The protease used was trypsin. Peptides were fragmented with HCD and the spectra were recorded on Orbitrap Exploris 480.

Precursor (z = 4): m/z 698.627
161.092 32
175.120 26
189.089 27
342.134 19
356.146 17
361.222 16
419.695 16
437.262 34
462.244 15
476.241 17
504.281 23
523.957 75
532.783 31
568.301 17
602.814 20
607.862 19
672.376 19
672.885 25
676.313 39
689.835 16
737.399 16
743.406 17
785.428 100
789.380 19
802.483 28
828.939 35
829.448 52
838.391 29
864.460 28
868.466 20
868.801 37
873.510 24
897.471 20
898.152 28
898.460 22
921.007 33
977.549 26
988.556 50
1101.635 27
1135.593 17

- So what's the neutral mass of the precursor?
  2790.479 Da; that is (m/z − 1.00728) times 4.

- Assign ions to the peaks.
  a2: 161.092
y1: 175.120
b2: 189.089
int(PEE): 356.146
b7++: 419.695
y8++: 437.262
b8++: 476.241
y4: 504.281
y14+++: 523.957
b9++: 532.783
b10++: 568.301
b11-H2O++: 602.814
y11++: 607.862
y12++: 672.376
y20+++: 743.406
y14++: 785.428
b14++: 789.380
y7: 802.483
y15++: 828.939
y15++ 13C: 829.448
b7: 838.391
y16++: 864.460
y23+++: 868.466
y23+++ 13C: 868.801
y8: 873.510
y24+++: 897.471
y17++: 921.007
y18++: 977.549
y9: 988.556
y10: 1101.635
b10: 1135.593

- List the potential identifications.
  TSDFLHHLLASPEELLDAGLKESLR - 99%

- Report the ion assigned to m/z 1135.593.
  m/z 1135.593 represents b10, namely the first 10 residues (TSDFLHHLLA), charge 1+.